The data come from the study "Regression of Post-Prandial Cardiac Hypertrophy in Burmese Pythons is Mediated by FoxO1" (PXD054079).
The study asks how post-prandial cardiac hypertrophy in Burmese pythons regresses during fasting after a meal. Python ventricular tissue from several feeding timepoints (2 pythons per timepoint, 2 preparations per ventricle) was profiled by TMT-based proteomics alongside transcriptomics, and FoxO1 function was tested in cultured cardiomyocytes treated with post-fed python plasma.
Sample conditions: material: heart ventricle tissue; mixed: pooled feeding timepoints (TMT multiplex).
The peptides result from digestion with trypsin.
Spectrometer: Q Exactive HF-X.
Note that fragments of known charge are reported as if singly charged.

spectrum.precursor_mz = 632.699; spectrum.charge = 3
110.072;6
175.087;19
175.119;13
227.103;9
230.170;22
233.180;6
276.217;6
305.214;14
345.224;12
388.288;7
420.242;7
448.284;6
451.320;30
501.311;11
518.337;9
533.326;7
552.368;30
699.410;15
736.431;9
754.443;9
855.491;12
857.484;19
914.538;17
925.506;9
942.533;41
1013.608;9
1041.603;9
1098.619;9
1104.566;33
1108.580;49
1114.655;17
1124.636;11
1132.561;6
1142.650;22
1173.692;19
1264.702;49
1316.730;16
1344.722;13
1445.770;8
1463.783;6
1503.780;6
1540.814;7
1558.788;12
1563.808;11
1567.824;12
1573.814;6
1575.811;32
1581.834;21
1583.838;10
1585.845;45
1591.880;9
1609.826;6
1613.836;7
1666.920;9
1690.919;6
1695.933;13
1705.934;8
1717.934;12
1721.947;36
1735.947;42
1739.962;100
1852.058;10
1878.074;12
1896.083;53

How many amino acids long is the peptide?
Length: 11 residues.

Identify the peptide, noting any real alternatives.
1. (tmtpro)-GRPTPEVTW(ox)TK(tmtpro), 0.90

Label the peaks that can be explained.
305.214: intact tag
451.320: y1
501.311: b2-17
518.337: b2
552.368: y2
699.410: b4-17
736.431: y3-18
754.443: y3
855.491: y4
914.538: a6
925.506: b6-17
942.533: b6
1013.608: a7
1041.603: b7
1114.655: a8
1124.636: b8-18
1142.650: b8
1316.730: a9
1344.722: b9
1445.770: b10
1896.083: p

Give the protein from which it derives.
Titin (TTN, A0A9F5I8Y1), residues 20096 to 20106.

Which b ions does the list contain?
b2, b6, b7, b8, b9 and b10.

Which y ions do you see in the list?
y1, y2, y3 and y4.